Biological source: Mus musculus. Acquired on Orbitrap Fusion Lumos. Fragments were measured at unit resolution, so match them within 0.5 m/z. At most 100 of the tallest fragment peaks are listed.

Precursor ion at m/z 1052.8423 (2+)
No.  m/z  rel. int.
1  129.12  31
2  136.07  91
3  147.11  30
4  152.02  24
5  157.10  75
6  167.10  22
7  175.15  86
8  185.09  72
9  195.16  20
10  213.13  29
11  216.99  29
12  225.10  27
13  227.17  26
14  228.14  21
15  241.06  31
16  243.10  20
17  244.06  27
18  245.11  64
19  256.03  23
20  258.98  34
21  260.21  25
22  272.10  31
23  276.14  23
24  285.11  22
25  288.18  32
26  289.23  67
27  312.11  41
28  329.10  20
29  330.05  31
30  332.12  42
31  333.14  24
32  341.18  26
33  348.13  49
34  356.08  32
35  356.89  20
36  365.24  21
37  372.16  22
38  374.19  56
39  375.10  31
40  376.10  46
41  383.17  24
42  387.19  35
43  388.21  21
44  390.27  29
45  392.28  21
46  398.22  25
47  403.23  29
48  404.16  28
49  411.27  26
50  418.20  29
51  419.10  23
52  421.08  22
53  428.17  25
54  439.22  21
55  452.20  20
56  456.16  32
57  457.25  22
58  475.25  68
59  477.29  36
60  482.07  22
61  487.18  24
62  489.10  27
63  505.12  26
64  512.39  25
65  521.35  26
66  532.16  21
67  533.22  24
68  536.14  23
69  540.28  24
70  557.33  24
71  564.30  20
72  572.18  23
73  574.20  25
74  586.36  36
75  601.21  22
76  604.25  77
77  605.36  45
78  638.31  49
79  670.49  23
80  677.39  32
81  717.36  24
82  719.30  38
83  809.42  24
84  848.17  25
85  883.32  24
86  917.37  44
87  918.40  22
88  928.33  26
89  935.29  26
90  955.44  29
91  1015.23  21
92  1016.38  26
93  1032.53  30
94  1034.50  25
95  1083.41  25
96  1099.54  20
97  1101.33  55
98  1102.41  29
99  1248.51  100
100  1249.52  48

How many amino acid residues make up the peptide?
Residue count: 18.

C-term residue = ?
Arginine, written R.

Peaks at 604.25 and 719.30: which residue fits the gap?
Delta = 115.05; match: aspartate (D) (residue mass 115.03).

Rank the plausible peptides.
IACDEEFS[+79.9663]DS[+79.9663]EDEGEGGR
P(correct): 99%
Alternative assignments: none found

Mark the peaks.
175.15 -> y1, 604.25 -> y6, 157.10 -> a2, 185.09 -> b2, 475.25 -> y5, 289.23 -> y3, 917.37 -> y9-H3PO4, 719.30 -> y7, 288.18 -> b3, 403.23 -> b4, 418.20 -> y4, 167.10 -> b2-H2O, 918.40 -> y9-H3PO4 13C, 532.16 -> b5, 1015.23 -> y9

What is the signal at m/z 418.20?
The m/z 418.20 peak is y4, meaning the last 4 residues (EGGR), charge 1+.

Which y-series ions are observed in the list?
y1, y3, y4, y5, y6, y7 and y9.

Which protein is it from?
Histone deacetylase 2 (Hdac2, P70288), residues 415 to 432.